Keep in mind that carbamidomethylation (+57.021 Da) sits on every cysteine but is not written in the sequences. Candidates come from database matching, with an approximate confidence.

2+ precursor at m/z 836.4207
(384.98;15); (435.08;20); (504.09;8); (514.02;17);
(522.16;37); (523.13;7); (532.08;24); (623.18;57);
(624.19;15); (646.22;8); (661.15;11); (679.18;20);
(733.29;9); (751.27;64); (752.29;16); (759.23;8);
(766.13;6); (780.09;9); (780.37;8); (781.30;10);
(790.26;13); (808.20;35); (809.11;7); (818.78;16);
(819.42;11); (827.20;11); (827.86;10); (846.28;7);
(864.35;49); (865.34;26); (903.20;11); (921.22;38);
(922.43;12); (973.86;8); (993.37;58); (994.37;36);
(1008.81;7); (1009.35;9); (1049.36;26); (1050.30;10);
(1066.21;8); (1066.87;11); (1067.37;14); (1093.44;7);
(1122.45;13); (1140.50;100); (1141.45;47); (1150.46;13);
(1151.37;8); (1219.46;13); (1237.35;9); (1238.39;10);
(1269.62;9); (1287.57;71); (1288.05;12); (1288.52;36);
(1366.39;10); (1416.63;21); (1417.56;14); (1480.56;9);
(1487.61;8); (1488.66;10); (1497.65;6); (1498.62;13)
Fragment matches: {"y3 +FLR": 435.08, "y4 +S": 522.16, "y5 +T": 623.18, "y6 +Q": 751.27, "y7 +L": 864.35, "y8 +E": 993.37, "y9 +F": 1140.50, "y10 +F": 1287.57, "y11 +E": 1416.63, "y12 +A": 1487.61, "b4": 384.98, "b5 +F": 532.08, "b6 +F": 679.18, "b7 +E": 808.20, "b8 +L": 921.22, "b9 +Q": 1049.36, "b10 +T": 1150.46, "b11 +S": 1237.35, "b13 +FL": 1497.65, "y6-18": 733.29, "y7-18": 846.28, "b5-18": 514.02, "b6-18": 661.15, "b7-18": 790.26, "b8-18": 903.20, "b11-18": 1219.46, "b13-17": 1480.56, "a5": 504.09, "y9-18 or a10": 1122.45, "p-18^2": 827.20, "y4 M+1": 523.13, "y5 M+1": 624.19, "y6 M+1": 752.29, "b7 M+1": 809.11, "y7 M+1": 865.34, "y8 M+1": 994.37, "b9 M+1": 1050.30, "y9 M+1": 1141.45, "b10 M+1": 1151.37, "y11 M+1": 1417.56}
Suggested sequence: SPAEFFELQTSFLR
Est. probability: 0.80
Other possibilities: SPAEFFELQTSFIR (confidence 0.15)
The I/L forms fit the peaks equally well.
Precursor neutral mass: 1670.827 Da

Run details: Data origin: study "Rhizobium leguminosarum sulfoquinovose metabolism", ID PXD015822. Organism(s): Rhizobium cf. leguminosarum. Recorded for this sample: material: whole cell lysate; treatment: sulfoquinovose. Peptides were generated by digestion with trypsin. How were the spectra acquired? On LTQ Orbitrap Elite, using CID. Expect fragment mass errors of up to 0.5 m/z.